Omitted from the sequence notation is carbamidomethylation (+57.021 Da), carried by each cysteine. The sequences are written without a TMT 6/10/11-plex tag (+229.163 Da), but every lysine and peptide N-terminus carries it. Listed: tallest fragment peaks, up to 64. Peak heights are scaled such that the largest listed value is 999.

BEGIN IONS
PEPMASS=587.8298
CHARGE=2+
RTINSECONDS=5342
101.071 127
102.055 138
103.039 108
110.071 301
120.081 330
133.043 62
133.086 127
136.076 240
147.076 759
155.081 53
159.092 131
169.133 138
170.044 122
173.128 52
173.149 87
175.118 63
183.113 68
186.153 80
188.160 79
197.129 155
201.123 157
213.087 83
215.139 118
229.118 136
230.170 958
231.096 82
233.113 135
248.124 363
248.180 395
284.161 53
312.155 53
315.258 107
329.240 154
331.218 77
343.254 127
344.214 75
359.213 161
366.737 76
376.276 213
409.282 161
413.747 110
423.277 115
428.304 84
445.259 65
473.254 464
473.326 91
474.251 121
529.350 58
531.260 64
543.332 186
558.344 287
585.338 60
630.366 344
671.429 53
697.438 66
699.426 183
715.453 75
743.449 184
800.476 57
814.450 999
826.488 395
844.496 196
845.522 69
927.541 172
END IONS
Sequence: ENIIDLTQ
Chance of being right: 0.98
Modifications: only the fixed ones; Monoisotopic mass: 1173.6444 Da; Error: +0.5 ppm; Matched intensity: 43%; Backbone bonds with an ion: 6 of 7; Precursor neutral mass: 1173.645 Da; Cleavage: one end was not made by the enzyme; Order not fixed by the main ion series: none
Peak identities: 101.071: imm Q, 102.055: imm E, 147.076: y1, 230.170: cleaved tag, 231.096: y2-NH3, 248.124: y2, 331.218: a1, 359.213: b1, 445.259: a2, 473.254: b2, 558.344: a3, 671.429: a4, 699.426: b4, 814.450: b5, 927.541: b6

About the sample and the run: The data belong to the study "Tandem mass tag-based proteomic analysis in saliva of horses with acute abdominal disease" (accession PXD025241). The biological material was derived from Equus caballus. Experimental condition: material: saliva; mixed conditions: acute abdominal disease and healthy horses with pooled internal standard. Peptides were generated by digestion with trypsin. Spectra from Q Exactive Plus.